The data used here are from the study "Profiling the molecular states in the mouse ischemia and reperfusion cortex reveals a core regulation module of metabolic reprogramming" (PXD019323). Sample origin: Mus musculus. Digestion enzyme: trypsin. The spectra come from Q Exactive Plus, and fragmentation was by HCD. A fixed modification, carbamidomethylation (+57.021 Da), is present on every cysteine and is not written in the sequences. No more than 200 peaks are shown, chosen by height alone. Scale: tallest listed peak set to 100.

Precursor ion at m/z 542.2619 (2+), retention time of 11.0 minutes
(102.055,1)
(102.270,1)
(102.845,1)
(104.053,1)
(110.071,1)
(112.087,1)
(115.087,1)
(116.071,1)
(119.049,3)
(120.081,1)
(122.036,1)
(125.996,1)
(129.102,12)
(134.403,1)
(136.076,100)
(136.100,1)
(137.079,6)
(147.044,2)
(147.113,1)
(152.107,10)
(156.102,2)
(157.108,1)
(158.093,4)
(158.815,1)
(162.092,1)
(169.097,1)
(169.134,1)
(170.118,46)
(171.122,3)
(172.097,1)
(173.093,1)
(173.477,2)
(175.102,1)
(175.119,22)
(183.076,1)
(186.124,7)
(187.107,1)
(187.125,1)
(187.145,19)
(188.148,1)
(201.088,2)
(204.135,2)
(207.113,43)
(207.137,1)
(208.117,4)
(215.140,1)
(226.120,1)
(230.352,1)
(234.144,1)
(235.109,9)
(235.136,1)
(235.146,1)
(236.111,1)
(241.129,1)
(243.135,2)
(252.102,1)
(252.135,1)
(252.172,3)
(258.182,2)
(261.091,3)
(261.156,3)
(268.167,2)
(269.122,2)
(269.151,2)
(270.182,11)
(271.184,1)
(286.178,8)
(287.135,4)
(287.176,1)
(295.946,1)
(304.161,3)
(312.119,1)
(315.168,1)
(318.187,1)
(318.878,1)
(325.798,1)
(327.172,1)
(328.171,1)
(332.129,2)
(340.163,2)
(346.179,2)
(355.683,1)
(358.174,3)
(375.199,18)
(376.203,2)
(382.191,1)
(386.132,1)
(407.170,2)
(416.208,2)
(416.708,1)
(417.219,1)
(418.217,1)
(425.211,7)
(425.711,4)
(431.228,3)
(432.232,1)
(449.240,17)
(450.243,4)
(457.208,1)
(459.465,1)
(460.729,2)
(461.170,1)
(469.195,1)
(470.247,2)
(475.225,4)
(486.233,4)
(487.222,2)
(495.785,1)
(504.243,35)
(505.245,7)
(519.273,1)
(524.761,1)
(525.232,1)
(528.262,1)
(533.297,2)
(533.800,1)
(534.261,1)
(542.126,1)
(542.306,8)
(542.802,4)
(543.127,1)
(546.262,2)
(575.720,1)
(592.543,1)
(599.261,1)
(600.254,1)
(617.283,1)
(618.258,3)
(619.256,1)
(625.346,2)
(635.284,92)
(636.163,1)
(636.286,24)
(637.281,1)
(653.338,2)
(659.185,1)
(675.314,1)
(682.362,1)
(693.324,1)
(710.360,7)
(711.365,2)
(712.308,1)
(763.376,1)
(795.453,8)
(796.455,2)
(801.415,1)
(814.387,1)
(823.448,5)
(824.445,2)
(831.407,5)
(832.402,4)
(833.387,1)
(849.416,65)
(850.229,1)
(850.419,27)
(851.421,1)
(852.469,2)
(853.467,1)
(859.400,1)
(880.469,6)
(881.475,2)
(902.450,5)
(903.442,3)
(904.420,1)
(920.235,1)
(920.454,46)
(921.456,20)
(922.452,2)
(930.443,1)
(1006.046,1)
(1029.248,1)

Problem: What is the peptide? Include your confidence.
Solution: YAK(hib)MEAER - 90%

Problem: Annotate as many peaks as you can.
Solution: 136.076 immonium Y, 635.284 y5, 849.416 y6, 920.454 y7, 207.113 a2, 504.243 y4, 850.419 y6 M+1, 636.286 y5 M+1, 175.119 y1, 921.456 y7 M+1, 375.199 y3, 449.240 b3, 235.109 b2, 286.178 int. AK(hib), 425.211 y6++, 505.245 y4 M+1, 137.079 immonium Y M+1, 831.407 y6-H2O, 902.450 y7-H2O, 425.711 y6++ M+1, 486.233 y4-H2O, 158.093 y1-NH3, 208.117 a2 M+1, 287.135 y2-NH3, 475.225 int. K(hib)ME, 450.243 b3 M+1, 358.174 y3-NH3, 304.161 y2, 431.228 b3-H2O, 618.258 y5-NH3, 261.091 int. ME, 376.203 y3 M+1, 346.179 int. K(hib)M, 201.088 int. EA, 332.129 int. MEA, 416.208 y6-H2O++, 258.182 int. AK(hib)-CO, 546.262 int. AK(hib)ME, 922.452 y7 M+2, 460.729 y7++, 112.087 immonium R-NH3, 851.421 y6 M+2, 461.170 int. MEAE, 318.187 int. K(hib)M-CO, 236.111 b2 M+1, 417.219 int. AK(hib)M, 157.108 y1-H2O, 432.232 b3-H2O M+1, 416.708 y6-H2O++ M+1, 173.093 int. EA-CO, 183.076 int. EA-H2O, 104.053 immonium M, 102.055 immonium E

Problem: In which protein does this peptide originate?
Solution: Complexin-1 (Cplx1, P63040), residues 52 to 59.